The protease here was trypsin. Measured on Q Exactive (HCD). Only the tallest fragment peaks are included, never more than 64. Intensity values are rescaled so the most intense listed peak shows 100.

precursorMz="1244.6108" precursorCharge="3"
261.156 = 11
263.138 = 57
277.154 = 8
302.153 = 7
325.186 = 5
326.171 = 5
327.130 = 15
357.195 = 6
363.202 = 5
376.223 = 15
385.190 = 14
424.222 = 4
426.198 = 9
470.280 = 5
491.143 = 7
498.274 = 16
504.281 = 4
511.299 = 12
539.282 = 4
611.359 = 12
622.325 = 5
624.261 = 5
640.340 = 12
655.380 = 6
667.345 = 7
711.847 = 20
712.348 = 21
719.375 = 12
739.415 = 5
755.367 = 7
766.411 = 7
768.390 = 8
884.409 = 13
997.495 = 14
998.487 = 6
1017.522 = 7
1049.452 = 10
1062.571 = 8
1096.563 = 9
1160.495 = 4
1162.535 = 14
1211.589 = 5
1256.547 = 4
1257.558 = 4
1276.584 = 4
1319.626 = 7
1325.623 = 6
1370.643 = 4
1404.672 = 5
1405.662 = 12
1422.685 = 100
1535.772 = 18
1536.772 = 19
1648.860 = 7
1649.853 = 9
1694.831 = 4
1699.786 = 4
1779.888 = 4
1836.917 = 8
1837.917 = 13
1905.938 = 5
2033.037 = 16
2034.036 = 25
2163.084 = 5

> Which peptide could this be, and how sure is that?
VYIFSGVMEDDITTGAPVGMIIPNDVIEDEHINK
Match confidence: confident

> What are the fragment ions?
261.156 y2 +NK
511.299 y4 +HI
640.340 y5 +E
755.367 y6 +D
884.409 y7 +E
997.495 y8 +I
1096.563 y9 +V
1211.589 y10 +D
1325.623 y11 +N
1422.685 y12 +P
711.847 y12^2+
1535.772 y13 +I
768.390 y13^2+
1648.860 y14 +I
1779.888 y15 +M
1836.917 y16 +G
2033.037 y18 +PV
263.138 b2 +VY
376.223 b3 +I
667.345 b6 +FSG
766.411 b7 +V
1256.547 b11
1699.786 b16
622.325 y5-H2O
1404.672 y12-H2O
1405.662 y12-NH3
277.154 int(YI)
302.153 int(GMI)
325.186 int(IPN)
327.130 int(PND)
385.190 int(PVGM)
424.222 int(YIF)
426.198 int(PNDV)
491.143 int(MEDD)
498.274 int(PVGMI)
539.282 int(PNDVI)
611.359 int(PVGMII)
712.348 y12^2+ iso1
1257.558 b11 iso1
1536.772 y13 iso1
1649.853 y14 iso1
1837.917 y16 iso1
2034.036 y18 iso1

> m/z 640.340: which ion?
What appears at m/z 640.340 is y5, namely the last 5 residues (EHINK), charge 1+.

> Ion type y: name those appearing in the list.
y2, y4, y5, y6, y7, y8, y9, y10, y11, y12, y13, y14, y15, y16 and y18.